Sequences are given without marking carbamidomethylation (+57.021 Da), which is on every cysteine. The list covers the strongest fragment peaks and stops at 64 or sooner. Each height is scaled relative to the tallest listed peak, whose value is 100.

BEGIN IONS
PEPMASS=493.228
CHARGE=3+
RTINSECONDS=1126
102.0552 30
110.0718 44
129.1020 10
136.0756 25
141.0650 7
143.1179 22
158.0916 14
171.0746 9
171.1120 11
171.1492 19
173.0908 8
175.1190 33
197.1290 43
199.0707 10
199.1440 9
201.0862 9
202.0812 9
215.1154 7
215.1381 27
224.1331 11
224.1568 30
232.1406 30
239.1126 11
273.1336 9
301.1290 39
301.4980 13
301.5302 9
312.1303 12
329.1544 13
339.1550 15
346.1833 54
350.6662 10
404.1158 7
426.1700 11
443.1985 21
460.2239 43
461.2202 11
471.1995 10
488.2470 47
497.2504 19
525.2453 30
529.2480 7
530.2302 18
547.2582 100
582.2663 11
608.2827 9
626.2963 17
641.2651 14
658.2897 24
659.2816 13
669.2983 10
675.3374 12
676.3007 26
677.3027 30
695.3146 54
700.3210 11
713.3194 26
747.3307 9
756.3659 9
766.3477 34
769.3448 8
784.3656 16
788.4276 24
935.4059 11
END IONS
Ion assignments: a1 at 102.0552, immonium H at 110.0718, immonium Y at 136.0756, y1-NH3 at 158.0916, AE-CO internal at 173.0908, y1 at 175.1190, AE internal at 201.0862, SN internal at 202.0812, y2-NH3 at 215.1154, a2 at 215.1381, y2 at 232.1406, HT internal at 239.1126, YH-CO internal at 273.1336, YH internal at 301.1290, y3-NH3 at 329.1544, y3 at 346.1833, y4-NH3 at 443.1985, y4 at 460.2239, b4-H2O at 525.2453, y5-H2O at 529.2480, y5-NH3 at 530.2302, y5 at 547.2582, b5-H2O at 626.2963, y6-H2O at 658.2897, y6 at 676.3007, b6-H2O at 713.3194, y7 at 747.3307, b7-H2O at 784.3656
Candidate peptides:
1) ELYHTSAESNNGR 0.99
Modifications: none
Matched intensity: 54%
Bond coverage: 7 of 12
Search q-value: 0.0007
Neutral mass: 1476.662 Da

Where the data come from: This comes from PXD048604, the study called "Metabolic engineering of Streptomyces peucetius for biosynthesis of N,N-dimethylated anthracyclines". Organism of origin: Streptomyces peucetius subsp. caesius. The proteins underwent trypsin digestion. Instrument: Q Exactive HF, HCD.